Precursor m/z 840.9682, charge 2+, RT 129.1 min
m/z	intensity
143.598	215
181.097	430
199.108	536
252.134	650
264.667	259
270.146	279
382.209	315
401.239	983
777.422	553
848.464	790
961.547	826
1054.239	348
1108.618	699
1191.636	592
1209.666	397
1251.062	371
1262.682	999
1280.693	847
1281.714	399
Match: VLAEHGVAALFTAPTAI
Est. probability: 90%
Modifications: none; Molecular formula: C78H125N19O22; Calculated mass: 1679.9247 Da; Share of listed intensity explained: 82%; Backbone bonds with an ion: 6 of 16; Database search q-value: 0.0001; Specificity: one end was not made by the enzyme; Order not shown by the fragments: V1-A8, P14-I17
Marked peaks: y4 401.239, b8 777.422, b9 848.464, b10 961.547, b11 1108.618, b12 1209.666, b13 1280.693, b12-H2O 1191.636, b13-H2O 1262.682, internal PT-H2O 181.097, internal PT 199.108, internal TAP-H2O 252.134, internal TAP 270.146

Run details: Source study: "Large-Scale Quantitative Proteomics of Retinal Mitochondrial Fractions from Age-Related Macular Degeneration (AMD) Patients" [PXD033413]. The biological source of the sample is Homo sapiens. Experimental condition: material: retinal pigment epithelium, organelle-enriched fraction; clinical group: early AMD (Minnesota Grading System stage 2). The protease here was trypsin. Instrument of acquisition: Orbitrap Fusion Lumos.